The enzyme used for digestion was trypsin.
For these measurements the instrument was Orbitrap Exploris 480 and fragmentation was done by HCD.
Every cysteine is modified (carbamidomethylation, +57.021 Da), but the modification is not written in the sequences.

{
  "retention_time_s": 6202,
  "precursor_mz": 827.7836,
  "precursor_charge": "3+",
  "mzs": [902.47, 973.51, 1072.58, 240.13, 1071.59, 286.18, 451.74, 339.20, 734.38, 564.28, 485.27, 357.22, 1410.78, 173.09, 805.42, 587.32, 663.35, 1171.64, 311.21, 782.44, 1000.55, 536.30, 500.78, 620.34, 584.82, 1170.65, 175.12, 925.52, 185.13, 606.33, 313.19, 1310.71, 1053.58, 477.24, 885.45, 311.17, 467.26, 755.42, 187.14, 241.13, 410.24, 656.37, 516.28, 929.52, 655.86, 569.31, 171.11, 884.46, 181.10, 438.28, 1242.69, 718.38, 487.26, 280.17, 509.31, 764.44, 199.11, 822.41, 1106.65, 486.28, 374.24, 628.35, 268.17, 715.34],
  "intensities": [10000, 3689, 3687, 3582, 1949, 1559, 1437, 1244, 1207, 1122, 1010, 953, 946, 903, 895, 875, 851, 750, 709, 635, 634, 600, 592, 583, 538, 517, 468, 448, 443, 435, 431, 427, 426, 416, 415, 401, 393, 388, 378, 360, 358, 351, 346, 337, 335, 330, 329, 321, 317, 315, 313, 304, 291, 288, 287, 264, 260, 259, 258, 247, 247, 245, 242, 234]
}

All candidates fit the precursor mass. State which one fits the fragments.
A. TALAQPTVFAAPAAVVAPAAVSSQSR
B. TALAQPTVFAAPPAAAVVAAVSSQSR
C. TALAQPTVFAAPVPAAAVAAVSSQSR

Best fit: A

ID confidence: 0.90
Identified fragments: 175.12 is y1 | 477.24 is y4 | 564.28 is y5 | 663.35 is y6 | 734.38 is y7 | 805.42 is y8 | 902.47 is y9 | 451.74 is y9(2+) | 973.51 is y10 | 487.26 is y10(2+) | 1072.58 is y11 | 1171.64 is y12 | 1242.69 is y13 | 1410.78 is y15 | 173.09 is b2 | 286.18 is b3 | 357.22 is b4 | 485.27 is b5 | 782.44 is b8 | 929.52 is b9 | 1000.55 is b10 | 1071.59 is b11 | 1310.71 is b14 | 884.46 is y9-H2O | 885.45 is y9-NH3 | 268.17 is b3-H2O | 339.20 is b4-H2O | 467.26 is b5-H2O | 764.44 is b8-H2O | 1053.58 is b11-H2O | 171.11 is internal AV | 181.10 is internal PT-H2O | 185.13 is internal AL | 199.11 is internal PT | 240.13 is internal AAP | 313.19 is internal LAQ | 438.28 is internal PAAVV | 509.31 is internal PAAVVA | 516.28 is internal PTVFA | 587.32 is internal PTVFAA